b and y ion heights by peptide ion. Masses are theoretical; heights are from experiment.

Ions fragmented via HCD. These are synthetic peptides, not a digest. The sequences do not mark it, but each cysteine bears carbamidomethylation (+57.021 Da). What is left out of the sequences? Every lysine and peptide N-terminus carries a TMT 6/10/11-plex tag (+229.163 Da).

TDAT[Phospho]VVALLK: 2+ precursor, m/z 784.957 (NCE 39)
331.218:27 (b(1));
376.276:95 (y(1));
446.245:100 (b(2));
489.360:39 (y(2));
517.282:20 (b(3));
602.444:32 (y(3));
673.481:45 (y(4));
772.549:29 (y(5));
871.618:18 (y(6));
896.433:2 (b(6))

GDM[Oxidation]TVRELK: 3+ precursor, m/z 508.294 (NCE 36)
245.184:3 (y(2)²⁺);
287.192:6 (b(1));
376.276:70 (y(1));
387.755:9 (y(4)²⁺);
402.219:100 (b(2));
437.290:84 (y(5)²⁺);
453.239:6 (b(6)²⁺);
489.360:56 (y(2));
517.761:4 (b(7)²⁺);
549.254:11 (b(3));
561.331:21 (y(7)²⁺);
618.402:62 (y(3));
650.302:20 (b(4));
749.370:4 (b(5))

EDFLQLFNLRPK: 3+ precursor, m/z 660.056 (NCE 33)
359.213:8 (b(1));
371.760:16 (y(4)²⁺);
376.276:18 (y(1));
473.328:100 (y(2));
474.240:45 (b(2));
502.316:5 (y(6)²⁺);
558.858:5 (y(7)²⁺);
621.308:19 (b(3));
622.887:8 (y(8)²⁺);
679.430:15 (y(9)²⁺);
734.392:32 (b(4));
752.964:57 (y(10)²⁺);
810.477:24 (y(11)²⁺);
862.451:46 (b(5));
975.535:23 (b(6));
1116.709:6 (y(7));
1244.768:7 (y(8))

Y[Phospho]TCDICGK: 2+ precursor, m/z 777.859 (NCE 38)
376.276:54 (y(1));
433.297:45 (y(2));
473.200:34 (b(1));
574.248:15 (b(2));
593.328:55 (y(3));
706.412:70 (y(4));
734.278:9 (b(3));
821.439:15 (y(5));
849.305:100 (b(4));
962.389:32 (b(5));
981.469:17 (y(6));
1082.517:27 (y(7));
1122.420:11 (b(6))

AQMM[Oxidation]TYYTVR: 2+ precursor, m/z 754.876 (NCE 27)
175.119:100 (y(1));
274.187:12 (y(2));
301.207:58 (b(1));
375.235:6 (y(3));
429.266:34 (b(2));
538.298:7 (y(4));
560.306:17 (b(3));
701.362:62 (y(5));
707.342:9 (b(4));
802.409:11 (y(6));
808.389:14 (b(5));
949.445:6 (y(7));
971.453:16 (b(6));
1080.485:7 (y(8));
1134.516:11 (b(7));
1208.544:14 (y(9));
1235.564:8 (b(8));
1334.632:8 (b(9))

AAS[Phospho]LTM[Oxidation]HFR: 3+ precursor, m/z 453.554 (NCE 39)
175.119:57 (y(1));
230.127:59 (y(3)²⁺);
301.207:48 (b(1));
303.644:6 (y(4)²⁺);
322.187:81 (y(2));
354.168:3 (y(5)²⁺);
372.244:65 (b(2));
459.246:100 (y(3));
606.282:11 (y(4));
707.329:4 (y(5))

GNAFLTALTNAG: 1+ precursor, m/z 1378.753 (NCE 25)
401.235:9 (b(2));
472.272:8 (b(3));
619.340:30 (b(4));
732.424:59 (b(5));
833.472:54 (b(6));
904.509:84 (b(7));
1017.593:100 (b(8));
1118.641:53 (b(9));
1232.684:37 (b(10));
1303.721:63 (b(11))

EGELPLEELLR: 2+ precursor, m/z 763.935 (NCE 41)
175.119:80 (y(1));
288.203:9 (y(2));
359.213:27 (b(1));
401.287:27 (y(3));
416.234:13 (b(2));
435.258:3 (y(7)²⁺);
530.330:28 (y(4));
545.277:95 (b(3));
658.361:100 (b(4));
659.372:33 (y(5));
755.414:10 (b(5));
772.456:3 (y(6));
868.498:19 (b(6));
869.509:35 (y(7));
982.593:17 (y(8));
997.540:18 (b(7));
1111.636:2 (y(9));
1126.583:19 (b(8));
1168.657:18 (y(10));
1239.667:4 (b(9))